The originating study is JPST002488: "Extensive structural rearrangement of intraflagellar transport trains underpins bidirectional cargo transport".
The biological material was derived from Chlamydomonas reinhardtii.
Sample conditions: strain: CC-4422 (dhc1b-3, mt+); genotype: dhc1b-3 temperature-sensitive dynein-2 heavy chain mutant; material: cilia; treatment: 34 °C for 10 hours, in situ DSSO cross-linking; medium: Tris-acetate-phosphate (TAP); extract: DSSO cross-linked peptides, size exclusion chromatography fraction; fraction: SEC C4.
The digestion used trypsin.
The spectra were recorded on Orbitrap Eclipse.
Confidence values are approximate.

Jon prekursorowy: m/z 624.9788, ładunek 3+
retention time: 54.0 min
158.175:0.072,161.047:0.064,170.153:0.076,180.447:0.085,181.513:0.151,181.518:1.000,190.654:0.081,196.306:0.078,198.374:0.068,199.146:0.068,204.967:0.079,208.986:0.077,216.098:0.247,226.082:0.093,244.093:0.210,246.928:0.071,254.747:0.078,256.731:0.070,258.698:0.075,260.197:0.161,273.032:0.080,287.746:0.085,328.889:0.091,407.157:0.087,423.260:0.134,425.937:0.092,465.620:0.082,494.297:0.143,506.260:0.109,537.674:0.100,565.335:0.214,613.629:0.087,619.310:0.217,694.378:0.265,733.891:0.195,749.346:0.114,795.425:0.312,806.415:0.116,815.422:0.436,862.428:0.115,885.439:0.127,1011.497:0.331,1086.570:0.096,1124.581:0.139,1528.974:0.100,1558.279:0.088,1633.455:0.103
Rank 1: NEYDKVISETEAAYLK
Match probability: 99%
Formula: C83H129N19O30
Monoisotopic mass: 1871.9153 Da
Precursor mass error: -0.4 ppm
Explained intensity: 49%
Protein's organism: Chlamydomonas reinhardtii
Order taken from the database: N1-E2, D4-V6, S8-E9, L15-K16
Ions assigned:
216.098  a2
226.082  b2-18
244.093  b2
260.197  y2
407.157  b3
423.260  y3
494.297  y4
506.260  int(YDKV)
565.335  y5
694.378  y6
733.891  y13^2+
749.346  b6
795.425  y7
806.415  y14-18^2+
815.422  y14^2+
862.428  b7
1011.497  y9
1124.581  y10